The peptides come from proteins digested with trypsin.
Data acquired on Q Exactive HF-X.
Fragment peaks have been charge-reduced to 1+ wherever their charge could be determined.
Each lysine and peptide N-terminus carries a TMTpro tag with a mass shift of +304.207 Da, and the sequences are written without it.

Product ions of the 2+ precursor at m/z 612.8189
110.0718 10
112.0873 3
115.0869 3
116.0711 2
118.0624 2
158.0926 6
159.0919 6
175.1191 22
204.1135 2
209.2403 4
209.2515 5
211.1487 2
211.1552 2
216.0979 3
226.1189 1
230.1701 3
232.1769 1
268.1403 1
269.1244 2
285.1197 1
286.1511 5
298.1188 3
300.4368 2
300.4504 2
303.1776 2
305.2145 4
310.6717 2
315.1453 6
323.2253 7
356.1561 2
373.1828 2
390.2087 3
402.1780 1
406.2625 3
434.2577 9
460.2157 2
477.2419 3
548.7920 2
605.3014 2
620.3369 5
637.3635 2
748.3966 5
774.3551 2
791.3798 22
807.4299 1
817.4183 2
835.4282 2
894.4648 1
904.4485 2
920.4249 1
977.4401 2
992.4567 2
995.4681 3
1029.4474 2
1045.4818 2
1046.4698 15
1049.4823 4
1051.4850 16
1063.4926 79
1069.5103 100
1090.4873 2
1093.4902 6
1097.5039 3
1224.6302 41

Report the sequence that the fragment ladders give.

The precursor's neutral mass is 1223.623 Da, given m/z 612.8189 and charge 2+.

The y series goes from the C-terminus, and its starting value is water plus a proton (19.018):
y1 175.1191: +156.1013 = R
y2 303.1776: +128.0585 = Q
y3 390.2087: +87.0311 = S
y4 477.2419: +87.0332 = S
y5 605.3014: +128.0595 = Q
y6 791.3798: +186.0784 = W
Subtracting the last y ion from MH+: 433.25 = E with the terminal +304.21

b ladder, starting at 1.007 for a proton, read from the N-terminus:
b1 434.2577: +433.2504 = E with the terminal +304.21
b2 620.3369: +186.0792 = W
b3 748.3966: +128.0597 = Q
b4 835.4282: +87.0316 = S
Remainder from the last b ion to MH+ minus water: 371.19 = a gap that this step does not resolve

The spectrum is assigned to EWQSSQR, calculated mass 1223.622 Da.

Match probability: 0.99
Matched peaks: 112.0873 R-NH3 immonium; 158.0926 y1-NH3+; 159.0919 W immonium; 175.1191 y1+; 286.1511 y2-NH3+; 303.1776 y2+; 305.2145 cleaved tag; 373.1828 y3-NH3+; 390.2087 y3+; 402.1780 int(WQS); 406.2625 a1+; 434.2577 b1+; 460.2157 y4-NH3+; 477.2419 y4+; 605.3014 y5+; 620.3369 b2+; 748.3966 b3+; 774.3551 y6-NH3+; 791.3798 y6+; 807.4299 a4+; 817.4183 b4-H2O+; 835.4282 b4+; 904.4485 b5-H2O+; 1224.6302 parent+